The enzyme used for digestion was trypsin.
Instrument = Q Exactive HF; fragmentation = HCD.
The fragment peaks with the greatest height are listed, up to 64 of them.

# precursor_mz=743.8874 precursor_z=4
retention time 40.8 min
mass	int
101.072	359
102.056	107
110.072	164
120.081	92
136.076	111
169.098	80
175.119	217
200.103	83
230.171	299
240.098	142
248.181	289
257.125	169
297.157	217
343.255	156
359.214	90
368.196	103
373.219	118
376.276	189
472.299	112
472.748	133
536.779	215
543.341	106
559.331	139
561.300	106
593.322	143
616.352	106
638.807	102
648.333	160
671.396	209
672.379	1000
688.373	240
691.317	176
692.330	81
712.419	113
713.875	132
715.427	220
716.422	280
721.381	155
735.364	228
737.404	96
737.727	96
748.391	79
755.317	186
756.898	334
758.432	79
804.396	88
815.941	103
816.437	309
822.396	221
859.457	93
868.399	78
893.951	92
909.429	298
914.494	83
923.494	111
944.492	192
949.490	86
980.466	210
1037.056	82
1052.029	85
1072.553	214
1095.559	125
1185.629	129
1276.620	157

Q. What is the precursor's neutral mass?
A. (m/z − 1.00728) × 4 = 2971.520 Da.

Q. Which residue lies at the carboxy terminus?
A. Arginine, written R.

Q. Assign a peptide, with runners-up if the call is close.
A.
- (+229.16)-ISEEQQQLQQALAPAQASSSSSTPTR (prob. 0.99)

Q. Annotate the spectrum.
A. 175.119 y1, 373.219 y3, 561.300 y5, 648.333 y6, 735.364 y7, 822.396 y8, 909.429 y9, 980.466 y10, 1276.620 y13, 638.807 y13(2+), 343.255 b1, 559.331 b3, 688.373 b4, 816.437 b5, 944.492 b6, 1072.553 b7, 1185.629 b8, 297.157 internal PAQ, 368.196 internal APAQ, 101.072 imm. Q, 102.056 imm. E, 230.171 cleaved tag

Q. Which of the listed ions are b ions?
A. b1, b3, b4, b5, b6, b7 and b8.

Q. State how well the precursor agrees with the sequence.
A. Theoretical m/z 743.8835; mass error +5.2 ppm.